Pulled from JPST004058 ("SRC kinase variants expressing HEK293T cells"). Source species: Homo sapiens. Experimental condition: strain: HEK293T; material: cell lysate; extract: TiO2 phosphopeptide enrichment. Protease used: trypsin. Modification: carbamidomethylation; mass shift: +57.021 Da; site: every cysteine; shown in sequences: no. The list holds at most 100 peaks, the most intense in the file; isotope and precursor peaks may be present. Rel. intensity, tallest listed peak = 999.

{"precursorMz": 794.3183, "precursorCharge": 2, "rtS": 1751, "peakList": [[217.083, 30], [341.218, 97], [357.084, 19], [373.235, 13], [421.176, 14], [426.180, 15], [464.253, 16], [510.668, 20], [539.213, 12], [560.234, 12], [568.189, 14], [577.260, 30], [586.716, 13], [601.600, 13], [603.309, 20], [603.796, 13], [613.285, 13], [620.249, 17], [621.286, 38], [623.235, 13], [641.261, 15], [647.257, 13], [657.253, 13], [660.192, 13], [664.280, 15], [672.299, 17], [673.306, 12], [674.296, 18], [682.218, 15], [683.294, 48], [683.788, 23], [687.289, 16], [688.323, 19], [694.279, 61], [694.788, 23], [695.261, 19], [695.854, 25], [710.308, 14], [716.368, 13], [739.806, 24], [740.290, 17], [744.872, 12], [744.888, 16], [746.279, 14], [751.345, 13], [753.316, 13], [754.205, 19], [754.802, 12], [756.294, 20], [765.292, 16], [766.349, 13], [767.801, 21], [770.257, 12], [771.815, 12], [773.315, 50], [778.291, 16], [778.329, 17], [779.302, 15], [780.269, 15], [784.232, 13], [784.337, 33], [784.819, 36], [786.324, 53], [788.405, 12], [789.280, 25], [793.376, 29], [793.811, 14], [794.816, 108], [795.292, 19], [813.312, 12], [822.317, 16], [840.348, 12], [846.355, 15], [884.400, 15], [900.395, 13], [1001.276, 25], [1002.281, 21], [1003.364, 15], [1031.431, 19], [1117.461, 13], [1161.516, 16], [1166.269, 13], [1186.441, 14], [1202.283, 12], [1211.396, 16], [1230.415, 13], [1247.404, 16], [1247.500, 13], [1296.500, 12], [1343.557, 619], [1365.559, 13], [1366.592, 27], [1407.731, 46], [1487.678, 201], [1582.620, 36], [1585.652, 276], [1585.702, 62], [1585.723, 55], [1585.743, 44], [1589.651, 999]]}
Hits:
1) DEPEDDGY[+79.9663]FVPPK: highly likely, 90%
Modifications: phosphorylation on Y8 | Calculated mass: 1586.6178 Da | Matched intensity: 20% | Taxon: Homo sapiens | Neutral mass: 1586.622 Da | Order not shown by the fragments: D1-E2, P3-E4, D5-Y8, F9-V10, P11-K13
Interpreted peaks:
  341.218 y3
  1117.461 y9
  1343.557 y11
  1001.276 b8
  1247.404 b10
  568.189 b5-H2O
  217.083 a2
  1002.281 b8 13C